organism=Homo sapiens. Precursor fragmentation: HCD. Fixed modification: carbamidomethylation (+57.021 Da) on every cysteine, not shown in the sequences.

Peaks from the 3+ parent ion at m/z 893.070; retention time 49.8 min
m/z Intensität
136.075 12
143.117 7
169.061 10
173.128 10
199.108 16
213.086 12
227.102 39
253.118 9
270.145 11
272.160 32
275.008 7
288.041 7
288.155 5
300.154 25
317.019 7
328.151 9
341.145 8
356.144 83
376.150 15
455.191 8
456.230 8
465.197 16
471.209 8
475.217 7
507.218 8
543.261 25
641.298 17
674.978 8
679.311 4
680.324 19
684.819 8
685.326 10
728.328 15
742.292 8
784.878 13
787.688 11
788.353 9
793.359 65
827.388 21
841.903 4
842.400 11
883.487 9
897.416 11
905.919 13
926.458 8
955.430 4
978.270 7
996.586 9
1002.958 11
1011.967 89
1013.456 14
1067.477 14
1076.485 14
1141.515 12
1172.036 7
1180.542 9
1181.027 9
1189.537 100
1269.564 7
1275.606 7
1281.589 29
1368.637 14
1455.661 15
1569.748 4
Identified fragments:
- y4, 456.230
- y5, 543.261
- y6, 680.324
- y7, 827.388
- y8, 926.458
- y11, 1281.589
- y11^2, 641.298
- y12, 1368.637
- y12^2, 684.819
- y13, 1455.661
- y13^2, 728.328
- y14^2, 784.878
- y15^2, 841.903
- y16^2, 905.919
- y18^2, 1011.967
- y19^2, 1076.485
- y21^2, 1189.537
- y21^3, 793.359
- b3, 300.154
- y16-NH3^2, 897.416
- y18-H2O^2, 1002.958
- y19-H2O^2, 1067.477
- y21-H2O^2, 1180.542
- y21-NH3^2, 1181.027
- b2-H2O, 169.061
- a3, 272.160
- int(PE-CO), 199.108
- int(PD), 213.086
- int(PE), 227.102
- int(LSS-H2O), 270.145
- int(LSS), 288.155
- int(PDQ), 341.145
- int(PEE), 356.144
- int(PDQN), 455.191
- y12^2 iso1, 685.326
Top candidate: [+42.0106]-SGLPEEPDQNLSSPEEVFHSGHSR
Assignment confidence: 0.99
Modified residues: acetylation on the N-terminus; Chemical formula: C113H169N33O43; Theoretical neutral mass: 2676.2052 Da; Intensity explained: 76%; From protein: Early estrogen-induced gene 1 protein (EEIG1, Q5T9C2); Protein's organism: Homo sapiens